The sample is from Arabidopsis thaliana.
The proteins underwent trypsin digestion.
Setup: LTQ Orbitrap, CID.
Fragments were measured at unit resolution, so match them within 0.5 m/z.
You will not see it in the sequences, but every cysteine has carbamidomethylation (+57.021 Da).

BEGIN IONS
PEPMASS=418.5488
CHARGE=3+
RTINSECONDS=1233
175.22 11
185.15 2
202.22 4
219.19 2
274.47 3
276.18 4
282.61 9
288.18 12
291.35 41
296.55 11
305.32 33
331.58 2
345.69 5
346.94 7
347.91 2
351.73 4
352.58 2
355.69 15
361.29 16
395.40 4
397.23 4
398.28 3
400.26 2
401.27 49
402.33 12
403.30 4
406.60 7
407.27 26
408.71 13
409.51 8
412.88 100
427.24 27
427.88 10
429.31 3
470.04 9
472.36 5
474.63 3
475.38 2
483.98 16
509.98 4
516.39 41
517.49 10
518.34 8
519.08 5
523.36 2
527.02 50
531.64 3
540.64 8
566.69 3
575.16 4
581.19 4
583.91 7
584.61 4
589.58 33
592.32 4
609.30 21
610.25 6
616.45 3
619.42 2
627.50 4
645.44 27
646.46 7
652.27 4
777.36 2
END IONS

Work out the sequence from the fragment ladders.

Given a precursor m/z of 418.5488 and a charge of 3+, the neutral mass equals 1252.625 Da.

y series read C-terminus first; origin at water plus a proton (19.018):
y1 175.22: +156.20 = R
y3 401.27: +226.05 = perhaps E + P, or L/I + L/I (order unknown)
y4 516.39: +115.12 = D
y5 645.44: +129.05 = E
Spacing between the final y ion and MH+: 608.19 = unidentified residues

b ions read from the N-terminal end; the starting point is a proton (1.007):
b2 202.22: +201.21 = perhaps N + S (order unknown)
b4 472.36: +270.14 = perhaps N + R (order unknown)
b5 609.30: +136.94 = H

Combined: <201.21><270.14>HED<226.05>R. These steps give only the mass of each gap.

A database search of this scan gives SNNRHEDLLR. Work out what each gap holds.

The gap of 201.21 is SN, calculated 201.075.
The gap of 270.14 is NR, calculated 270.144.
The gap of 226.05 is LL, calculated 226.168.
Its calculated mass is 1252.627 Da, and the precursor gives 1252.625.

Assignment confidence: confident, 99%
Peaks accounted for:
y1 175.22
b2 202.22
y2 or a3 288.18
b5 2+ 305.32
y3 401.27
y3 iso1 402.33
precursor-H2O 3+ 412.88
b7 2+ 427.24
y7 2+ 470.04
b4 472.36
b8 2+ 483.98
y4 516.39
y4 iso1 517.49
y8 2+ 527.02
y9 2+ 583.91
b5 609.30
b5 iso1 610.25
y5 645.44
y5 iso1 646.46